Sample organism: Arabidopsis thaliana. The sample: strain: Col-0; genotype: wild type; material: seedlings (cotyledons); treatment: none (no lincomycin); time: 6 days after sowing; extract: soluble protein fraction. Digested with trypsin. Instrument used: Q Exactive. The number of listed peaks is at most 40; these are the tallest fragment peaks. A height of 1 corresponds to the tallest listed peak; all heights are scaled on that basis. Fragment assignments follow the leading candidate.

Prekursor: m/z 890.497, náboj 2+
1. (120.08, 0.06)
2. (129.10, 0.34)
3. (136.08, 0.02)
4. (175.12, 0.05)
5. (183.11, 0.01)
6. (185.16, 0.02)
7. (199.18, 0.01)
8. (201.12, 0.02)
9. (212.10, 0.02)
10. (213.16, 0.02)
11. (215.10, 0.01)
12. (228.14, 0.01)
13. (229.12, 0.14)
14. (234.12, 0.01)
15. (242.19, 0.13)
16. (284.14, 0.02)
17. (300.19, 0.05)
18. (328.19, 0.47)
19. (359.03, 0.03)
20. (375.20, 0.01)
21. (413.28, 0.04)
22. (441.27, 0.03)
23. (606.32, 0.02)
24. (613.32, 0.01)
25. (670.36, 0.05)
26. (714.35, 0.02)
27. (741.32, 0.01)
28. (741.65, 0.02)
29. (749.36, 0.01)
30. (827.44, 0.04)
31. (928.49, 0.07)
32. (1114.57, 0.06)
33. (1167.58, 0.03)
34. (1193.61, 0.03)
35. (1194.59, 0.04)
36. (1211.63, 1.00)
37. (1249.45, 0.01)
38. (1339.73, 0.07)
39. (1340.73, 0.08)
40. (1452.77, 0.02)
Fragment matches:
120.08	F immonium
175.12	y_1
185.16	int. VL-CO
201.12	a_2
213.16	int. VL
215.10	int. DV
229.12	b_2
242.19	int. LK
284.14	int. PW
300.19	a_3
328.19	b_3
413.28	a_4
441.27	b_4
606.32	y_10++
613.32	y_5
670.36	y_11++
714.35	y_6
827.44	y_7
928.49	y_8
1114.57	y_9
1193.61	y_10-H2O
1194.59	y_10-NH3
1211.63	y_10
1339.73	y_11
1340.73	y_11 M+1
Top candidate: LDVLKPWTLTFSFGR (firm, 99%)
Modifications: none | Elemental formula: C86H130N20O21 | Calculated monoisotopic mass: 1778.9719 Da | Intensity explained: 81% | Backbone bonds with an ion: 10 of 14 | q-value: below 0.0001 | Organism: Arabidopsis thaliana